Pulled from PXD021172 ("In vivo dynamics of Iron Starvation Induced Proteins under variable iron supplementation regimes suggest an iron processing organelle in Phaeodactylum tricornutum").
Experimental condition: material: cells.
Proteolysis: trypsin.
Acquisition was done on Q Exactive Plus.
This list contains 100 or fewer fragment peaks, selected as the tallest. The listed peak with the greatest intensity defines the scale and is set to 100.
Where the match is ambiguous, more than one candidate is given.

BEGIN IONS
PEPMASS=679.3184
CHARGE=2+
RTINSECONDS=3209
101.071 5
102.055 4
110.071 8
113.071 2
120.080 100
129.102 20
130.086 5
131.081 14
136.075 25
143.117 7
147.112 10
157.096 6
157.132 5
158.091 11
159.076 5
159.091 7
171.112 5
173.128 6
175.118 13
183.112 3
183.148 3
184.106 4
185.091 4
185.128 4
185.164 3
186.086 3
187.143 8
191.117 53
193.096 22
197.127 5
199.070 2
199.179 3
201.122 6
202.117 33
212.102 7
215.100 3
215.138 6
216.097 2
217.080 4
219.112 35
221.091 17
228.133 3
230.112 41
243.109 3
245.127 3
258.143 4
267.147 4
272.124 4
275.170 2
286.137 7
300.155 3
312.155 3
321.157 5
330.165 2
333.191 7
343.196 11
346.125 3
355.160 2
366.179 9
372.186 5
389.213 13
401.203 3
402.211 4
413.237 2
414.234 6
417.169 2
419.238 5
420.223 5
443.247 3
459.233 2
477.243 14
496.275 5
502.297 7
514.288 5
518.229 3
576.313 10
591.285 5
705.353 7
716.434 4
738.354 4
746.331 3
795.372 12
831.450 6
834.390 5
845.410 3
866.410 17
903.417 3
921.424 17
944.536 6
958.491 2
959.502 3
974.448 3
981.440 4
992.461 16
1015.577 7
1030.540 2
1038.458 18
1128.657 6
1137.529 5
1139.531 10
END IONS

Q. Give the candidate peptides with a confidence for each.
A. AFFASEEVGSWK [probable, 90%]

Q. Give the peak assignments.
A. y(1) 147.112 | y(2) 333.191 | y(3) 420.223 | y(4) 477.243 | y(5) 576.313 | y(6) 705.353 | y(7) 834.390 | y(8) 921.424 | y(9) 992.461 | y(10) 1139.531 | b(2) 219.112 | b(3) 366.179 | y(1)-H2O 129.102 | y(1)-NH3 130.086 | y(3)-H2O 402.211 | y(4)-H2O 459.233 | y(8)-H2O 903.417 | y(9)-H2O 974.448 | a(2) 191.117 | internal EVG 286.137 | internal SEE 346.125 | imm(E) 102.055 | imm(F) 120.080 | imm(W) 159.091

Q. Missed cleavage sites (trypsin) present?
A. The peptide contains none.

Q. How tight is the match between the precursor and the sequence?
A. theoretical_mz=679.3248; error=-9.4 ppm.